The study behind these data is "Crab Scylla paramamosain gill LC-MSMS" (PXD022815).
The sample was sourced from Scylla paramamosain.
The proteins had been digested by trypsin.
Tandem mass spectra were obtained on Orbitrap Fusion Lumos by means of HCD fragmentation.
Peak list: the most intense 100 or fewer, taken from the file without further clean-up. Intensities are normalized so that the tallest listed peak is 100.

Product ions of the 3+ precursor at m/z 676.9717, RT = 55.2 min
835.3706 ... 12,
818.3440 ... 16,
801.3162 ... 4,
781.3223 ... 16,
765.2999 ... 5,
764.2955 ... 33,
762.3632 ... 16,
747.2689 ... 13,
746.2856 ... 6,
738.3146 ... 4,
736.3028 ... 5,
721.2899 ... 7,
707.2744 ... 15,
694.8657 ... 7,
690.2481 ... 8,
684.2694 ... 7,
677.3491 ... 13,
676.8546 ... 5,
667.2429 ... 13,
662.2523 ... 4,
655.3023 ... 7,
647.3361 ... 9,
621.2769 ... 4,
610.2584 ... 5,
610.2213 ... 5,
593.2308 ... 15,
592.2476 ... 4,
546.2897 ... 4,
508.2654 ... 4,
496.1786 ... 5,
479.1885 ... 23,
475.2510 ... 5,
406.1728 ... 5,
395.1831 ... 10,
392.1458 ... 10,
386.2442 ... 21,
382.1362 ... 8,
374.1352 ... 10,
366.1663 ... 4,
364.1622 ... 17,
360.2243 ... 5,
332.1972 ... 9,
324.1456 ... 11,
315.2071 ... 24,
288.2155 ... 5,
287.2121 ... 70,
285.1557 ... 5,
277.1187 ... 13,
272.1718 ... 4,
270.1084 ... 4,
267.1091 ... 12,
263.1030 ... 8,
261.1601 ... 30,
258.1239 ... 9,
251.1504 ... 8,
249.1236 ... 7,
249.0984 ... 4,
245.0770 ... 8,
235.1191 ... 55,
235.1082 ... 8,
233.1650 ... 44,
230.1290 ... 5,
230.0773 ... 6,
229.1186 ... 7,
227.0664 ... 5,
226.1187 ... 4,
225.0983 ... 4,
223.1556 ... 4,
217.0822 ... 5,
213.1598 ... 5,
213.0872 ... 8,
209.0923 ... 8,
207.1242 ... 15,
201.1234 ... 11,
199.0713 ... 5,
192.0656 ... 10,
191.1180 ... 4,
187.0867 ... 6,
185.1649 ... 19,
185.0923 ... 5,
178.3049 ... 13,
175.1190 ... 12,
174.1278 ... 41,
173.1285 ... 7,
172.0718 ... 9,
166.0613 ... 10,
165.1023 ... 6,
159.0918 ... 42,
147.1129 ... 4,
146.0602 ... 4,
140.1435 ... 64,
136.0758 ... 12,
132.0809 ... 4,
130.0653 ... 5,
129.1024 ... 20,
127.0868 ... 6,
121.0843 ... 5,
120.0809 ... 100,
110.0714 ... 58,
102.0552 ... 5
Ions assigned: 102.0552 a1; 120.0809 immonium F; 121.0843 immonium F M+1; 129.1024 y1-H2O; 147.1129 y1; 217.0822 a2; 227.0664 b2-H2O; 245.0770 b2; 360.2243 y3; 374.1352 b3-H2O; 392.1458 b3; 475.2510 y4; 546.2897 y5; 647.3361 y6; 762.3632 y7
Proposed peptides: {"EDFEFDLGNSLDTADNVK": "probable, 90%"}
Formula: C87H129N21O35
Theoretical neutral mass: 2027.8960 Da
Precursor error: -1.3 ppm
Intensity explained: 16%
Bonds covered: 8 of 17
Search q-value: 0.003
Observed mass: 2027.893 Da
Order taken from the database: E1-D2, E4-L11, N16-V17